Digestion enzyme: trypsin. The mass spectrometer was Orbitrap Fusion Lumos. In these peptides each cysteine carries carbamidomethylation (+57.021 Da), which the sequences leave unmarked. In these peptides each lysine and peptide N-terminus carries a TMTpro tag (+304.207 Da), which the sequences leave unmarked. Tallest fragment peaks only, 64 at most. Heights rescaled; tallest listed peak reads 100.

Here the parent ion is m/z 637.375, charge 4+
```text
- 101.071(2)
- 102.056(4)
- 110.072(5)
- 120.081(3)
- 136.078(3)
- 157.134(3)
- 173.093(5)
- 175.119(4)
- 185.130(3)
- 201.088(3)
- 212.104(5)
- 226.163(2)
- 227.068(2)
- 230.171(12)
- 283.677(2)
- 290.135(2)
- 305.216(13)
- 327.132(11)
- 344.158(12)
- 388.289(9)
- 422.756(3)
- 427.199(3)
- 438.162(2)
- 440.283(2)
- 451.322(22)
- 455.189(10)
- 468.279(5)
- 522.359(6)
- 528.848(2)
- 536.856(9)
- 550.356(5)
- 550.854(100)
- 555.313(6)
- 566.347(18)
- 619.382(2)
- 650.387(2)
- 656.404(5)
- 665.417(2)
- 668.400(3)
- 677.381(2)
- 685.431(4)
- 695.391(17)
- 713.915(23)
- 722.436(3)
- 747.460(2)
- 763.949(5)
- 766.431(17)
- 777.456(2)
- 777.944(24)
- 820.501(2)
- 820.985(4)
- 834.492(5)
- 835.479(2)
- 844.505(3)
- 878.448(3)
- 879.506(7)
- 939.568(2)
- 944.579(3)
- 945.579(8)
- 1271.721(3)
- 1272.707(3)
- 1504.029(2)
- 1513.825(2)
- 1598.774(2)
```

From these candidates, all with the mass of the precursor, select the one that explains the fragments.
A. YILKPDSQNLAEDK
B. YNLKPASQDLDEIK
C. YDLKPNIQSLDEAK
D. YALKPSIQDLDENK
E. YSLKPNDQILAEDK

Option E: YSLKPNDQILAEDK. A count of matched b and y ions gives 10 for A, 4 for B, 7 for C, 3 for D and 15 for E.

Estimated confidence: 0.99
Ion assignments: {"101.07": "Imm-Q", "102.06": "Imm-E", "136.08": "Imm-Y", "157.13": "int(LA-CO)", "173.09": "int(AE-CO)", "185.13": "int(LA)", "201.09": "int(AE)", "212.10": "int(PN)", "226.16": "y(1)^2", "283.68": "y(2)^2", "305.22": "intact tag", "327.13": "int(PND)", "440.28": "a(1)", "451.32": "y(1)", "455.19": "int(PNDQ)", "468.28": "b(1)", "550.85": "b(4)^2", "555.31": "b(2)", "566.35": "y(2)", "650.39": "b(3)-H2O", "656.40": "b(6)^2", "668.40": "b(3)", "677.38": "y(3)-H2O", "695.39": "y(3)", "713.92": "b(7)^2", "766.43": "y(4)", "777.94": "b(8)^2", "834.49": "b(9)^2", "879.51": "y(5)"}